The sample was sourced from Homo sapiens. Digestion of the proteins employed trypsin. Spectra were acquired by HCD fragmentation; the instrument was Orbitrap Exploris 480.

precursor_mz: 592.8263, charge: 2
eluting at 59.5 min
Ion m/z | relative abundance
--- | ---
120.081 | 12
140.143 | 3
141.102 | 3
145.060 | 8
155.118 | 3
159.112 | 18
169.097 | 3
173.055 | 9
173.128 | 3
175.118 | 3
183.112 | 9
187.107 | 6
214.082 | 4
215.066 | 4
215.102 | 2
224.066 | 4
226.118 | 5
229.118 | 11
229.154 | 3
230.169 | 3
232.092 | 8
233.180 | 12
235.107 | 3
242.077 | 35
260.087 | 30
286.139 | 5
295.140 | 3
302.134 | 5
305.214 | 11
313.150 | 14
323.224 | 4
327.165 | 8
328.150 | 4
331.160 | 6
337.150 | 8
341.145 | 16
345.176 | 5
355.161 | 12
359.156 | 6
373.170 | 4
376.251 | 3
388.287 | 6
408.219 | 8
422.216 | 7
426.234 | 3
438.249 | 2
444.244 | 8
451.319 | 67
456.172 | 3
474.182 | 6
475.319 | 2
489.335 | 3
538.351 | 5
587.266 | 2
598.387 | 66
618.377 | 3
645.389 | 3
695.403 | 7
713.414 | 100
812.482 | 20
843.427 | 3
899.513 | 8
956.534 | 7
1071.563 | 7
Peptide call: LDGSVDFK(tmtpro)
Conf.: very high
Modifications: a TMTpro tag on K8 | Elemental formula: C47[13C]7H86N10[15N]2O17 | Error: -2.4 ppm | Bond coverage: 7 of 7 | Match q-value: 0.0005 | Protein: Fibrinogen gamma chain (FGG, P02679) | Residues: 224-231 | Neutral mass: 1183.638 Da
Marked peaks: 120.081 -> imm(F), 145.060 -> internal GS, 159.112 -> internal SV-CO, 169.097 -> internal SV-H2O, 173.055 -> internal DG, 187.107 -> internal SV, 215.102 -> internal VD, 229.118 -> b2, 242.077 -> internal DGS-H2O, 260.087 -> internal DGS, 286.139 -> b3, 302.134 -> internal SVD, 305.214 -> intact tag, 345.176 -> a4, 355.161 -> b4-H2O, 359.156 -> internal DGSV, 373.170 -> b4, 451.319 -> y1, 587.266 -> b6, 598.387 -> y2, 695.403 -> y3-H2O, 713.414 -> y3, 812.482 -> y4, 899.513 -> y5, 956.534 -> y6, 1071.563 -> y7